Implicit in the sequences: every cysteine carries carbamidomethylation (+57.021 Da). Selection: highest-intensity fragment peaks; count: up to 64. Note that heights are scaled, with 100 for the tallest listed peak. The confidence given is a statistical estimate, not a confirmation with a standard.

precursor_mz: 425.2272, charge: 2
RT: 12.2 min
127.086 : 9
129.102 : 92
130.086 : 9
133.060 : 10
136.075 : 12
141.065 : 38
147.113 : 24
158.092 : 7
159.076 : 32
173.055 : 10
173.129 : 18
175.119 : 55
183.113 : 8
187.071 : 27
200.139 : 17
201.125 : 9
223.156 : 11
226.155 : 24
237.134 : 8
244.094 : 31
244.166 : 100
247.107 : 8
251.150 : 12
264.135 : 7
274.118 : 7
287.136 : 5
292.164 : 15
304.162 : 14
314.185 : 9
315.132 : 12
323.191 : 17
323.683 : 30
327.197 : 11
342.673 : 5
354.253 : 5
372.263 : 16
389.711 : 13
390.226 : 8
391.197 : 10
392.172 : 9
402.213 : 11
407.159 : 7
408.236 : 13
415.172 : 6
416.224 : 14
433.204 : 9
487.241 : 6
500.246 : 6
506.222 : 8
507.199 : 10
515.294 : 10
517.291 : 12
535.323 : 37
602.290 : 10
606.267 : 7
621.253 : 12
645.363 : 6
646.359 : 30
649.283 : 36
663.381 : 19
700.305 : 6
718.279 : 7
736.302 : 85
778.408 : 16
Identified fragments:
m/z 147.113: y_1
m/z 244.166: y_2
m/z 372.263: y_3
m/z 535.323: y_4
m/z 663.381: y_5
m/z 778.408: y_6
m/z 389.711: y_6²⁺
m/z 187.071: b_2
m/z 315.132: b_3
m/z 129.102: y_1-H2O
m/z 130.086: y_1-NH3
m/z 226.155: y_2-H2O
m/z 646.359: y_5-NH3
m/z 323.683: y_5-NH3²⁺
m/z 159.076: a_2
m/z 287.136: a_3
m/z 416.224: precursor-H2O²⁺
m/z 136.075: Imm-Y
Plausible peptides:
#1 ADQYKPK (prob. 99%)
PTMs: none; Formula: C38H60N10O12; Theoretical neutral mass: 848.4392 Da; Precursor mass error: +0.7 ppm; Intensity explained: 45%; Backbone bonds with an ion: 6 of 6; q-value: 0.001; From protein: Fatty acid synthase (Fasn, P19096); Residues: 2423-2429; Taxon: Mus musculus; Neutral mass: 848.440 Da; Termini: one end was not made by the enzyme; Order taken from the database: none

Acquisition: The sample was sourced from Mus musculus. Cleaved with trypsin. Acquired on Orbitrap Fusion Lumos with HCD.